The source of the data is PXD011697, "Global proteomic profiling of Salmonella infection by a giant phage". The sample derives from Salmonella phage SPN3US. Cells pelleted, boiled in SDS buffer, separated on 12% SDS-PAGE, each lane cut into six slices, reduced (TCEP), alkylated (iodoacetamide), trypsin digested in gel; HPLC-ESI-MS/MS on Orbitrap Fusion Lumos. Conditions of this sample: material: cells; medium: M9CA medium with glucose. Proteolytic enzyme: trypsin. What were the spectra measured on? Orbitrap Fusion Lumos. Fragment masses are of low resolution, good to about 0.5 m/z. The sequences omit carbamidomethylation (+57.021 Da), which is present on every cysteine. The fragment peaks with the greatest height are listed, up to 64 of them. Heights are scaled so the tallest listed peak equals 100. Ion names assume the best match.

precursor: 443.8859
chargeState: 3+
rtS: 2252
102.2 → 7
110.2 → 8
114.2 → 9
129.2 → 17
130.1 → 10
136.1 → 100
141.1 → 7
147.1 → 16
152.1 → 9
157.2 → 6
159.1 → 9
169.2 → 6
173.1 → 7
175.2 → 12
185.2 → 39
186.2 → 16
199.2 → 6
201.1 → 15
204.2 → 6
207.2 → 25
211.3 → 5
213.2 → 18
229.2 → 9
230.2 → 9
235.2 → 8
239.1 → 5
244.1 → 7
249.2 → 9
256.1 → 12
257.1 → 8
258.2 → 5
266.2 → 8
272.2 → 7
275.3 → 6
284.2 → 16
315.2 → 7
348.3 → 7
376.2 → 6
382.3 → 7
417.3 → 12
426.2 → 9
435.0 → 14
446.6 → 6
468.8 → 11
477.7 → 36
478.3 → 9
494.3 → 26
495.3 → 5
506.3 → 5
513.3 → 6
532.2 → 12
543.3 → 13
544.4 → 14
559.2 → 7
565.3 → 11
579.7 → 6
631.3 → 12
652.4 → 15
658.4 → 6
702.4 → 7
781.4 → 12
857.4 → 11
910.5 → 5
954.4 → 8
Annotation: 147.1 y1, 284.2 y2, 199.2 y3++, 494.3 y4, 565.3 y5, 652.4 y6, 781.4 y7, 910.5 y8, 235.2 b2, 175.2 b4++, 275.3 b6++, 129.2 y1-H2O, 382.3 y7-H2O++, 207.2 a2, 110.2 imm(H), 136.1 imm(Y), 495.3 y4 M+1
Likeliest peptide: YAGGAEESAPLHK
ID confidence: 0.99
Close rivals: none found
Modifications: none
Formula: C58H88N16O20
Calculated mass: 1328.6361 Da
Precursor error: -0.2 ppm
Bonds covered: 10 of 12
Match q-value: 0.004
Precursor neutral mass: 1328.636 Da